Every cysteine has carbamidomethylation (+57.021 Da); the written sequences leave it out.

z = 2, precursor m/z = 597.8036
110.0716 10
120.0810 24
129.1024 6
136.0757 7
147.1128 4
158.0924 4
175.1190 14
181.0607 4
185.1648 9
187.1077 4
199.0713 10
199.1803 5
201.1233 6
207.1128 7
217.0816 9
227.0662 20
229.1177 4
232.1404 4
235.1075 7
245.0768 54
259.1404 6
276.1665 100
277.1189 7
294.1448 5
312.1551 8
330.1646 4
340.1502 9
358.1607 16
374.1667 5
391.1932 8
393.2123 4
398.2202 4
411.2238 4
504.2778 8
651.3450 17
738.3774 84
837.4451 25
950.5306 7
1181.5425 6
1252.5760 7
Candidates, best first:
#1 EDLVSFIDTR, 99%
PTMs: none
Formula: C52H83N13O19
Calculated mass: 1193.5928 Da
Mass error: -0.1 ppm
Matched intensity: 81%
Bond coverage: 8 of 9
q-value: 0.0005
Measured neutral mass: 1193.593 Da
Assigned peaks:
ion	m/z
y2	276.1665
y6	738.3774
b2	245.0768
y7	837.4451
F immonium	120.0810
b2-H2O	227.0662
y5	651.3450
b3	358.1607
y1	175.1190
a2	217.0816
b3-H2O	340.1502
y4	504.2778
y3	391.1932
internal SF-CO	207.1128
y8	950.5306
internal SF	235.1075
internal DL-CO	201.1233
y2-NH3	259.1404
y3-NH3	374.1667
internal DL	229.1177
y1-NH3	158.0924
internal VS	187.1077
a3	330.1646

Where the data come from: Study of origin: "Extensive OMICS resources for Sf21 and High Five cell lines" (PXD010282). The study covers Spodoptera frugiperda and Trichoplusia ni. Sample details: strain: Sf21; material: cells; extract: tryptic peptides, high pH reversed-phase prefractionated; method: MaxQuant Andromeda peak list, HCD FTMS. The peptides come from proteins digested with trypsin. Where isotope peaks gave a fragment's charge, it was converted to its singly charged m/z.